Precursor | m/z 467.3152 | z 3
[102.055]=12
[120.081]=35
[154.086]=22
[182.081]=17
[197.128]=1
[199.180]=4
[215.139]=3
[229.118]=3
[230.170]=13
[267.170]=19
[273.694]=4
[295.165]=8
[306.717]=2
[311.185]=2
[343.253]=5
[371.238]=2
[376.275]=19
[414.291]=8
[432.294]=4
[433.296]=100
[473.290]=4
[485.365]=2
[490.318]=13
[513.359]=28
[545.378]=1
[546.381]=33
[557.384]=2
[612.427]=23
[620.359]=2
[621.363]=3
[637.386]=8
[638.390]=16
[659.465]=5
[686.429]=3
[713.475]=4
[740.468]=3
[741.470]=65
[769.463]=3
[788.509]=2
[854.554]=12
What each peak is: 102.055 (imm(E)), 229.118 (VE internal), 230.170 (whole tag), 273.694 (y_3 2+), 343.253 (b_1), 376.275 (y_1), 414.291 (b_2), 433.296 (y_2), 485.365 (a_3), 513.359 (b_3), 546.381 (y_3), 612.427 (b_4), 659.465 (y_4), 713.475 (a_5), 741.470 (b_5), 788.509 (y_5), 854.554 (b_6)
Matches:
#1 (+229.16)-LAVVEILGK(+229.16), 0.99
Chemical formula: C60[13C]8H120N12[15N]2O16
Mass error: +1.6 ppm
Share of listed intensity explained: 66%
Cleavages seen: 8 of 8
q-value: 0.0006
From protein: HEAT repeat domain-containing protein (DQK91_12870, A0A6P1ZFV3)
Protein's organism: Oceanidesulfovibrio marinus
Neutral mass: 1398.924 Da
Residues whose order the peaks leave open: none

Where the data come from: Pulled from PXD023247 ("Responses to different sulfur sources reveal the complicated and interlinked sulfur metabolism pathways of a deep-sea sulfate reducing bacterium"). Species: Oceanidesulfovibrio marinus. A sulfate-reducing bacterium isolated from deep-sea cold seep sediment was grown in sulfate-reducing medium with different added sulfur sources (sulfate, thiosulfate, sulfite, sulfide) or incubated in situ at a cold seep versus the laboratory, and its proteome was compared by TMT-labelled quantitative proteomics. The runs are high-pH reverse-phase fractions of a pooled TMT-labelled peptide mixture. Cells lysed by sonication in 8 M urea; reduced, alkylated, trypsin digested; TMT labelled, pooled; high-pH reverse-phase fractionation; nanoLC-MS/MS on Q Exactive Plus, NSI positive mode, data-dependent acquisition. Sample details: run type: fraction series; strain: CS1; material: cells. The proteins had been digested by trypsin. Instrument = Q Exactive Plus; fragmentation = HCD.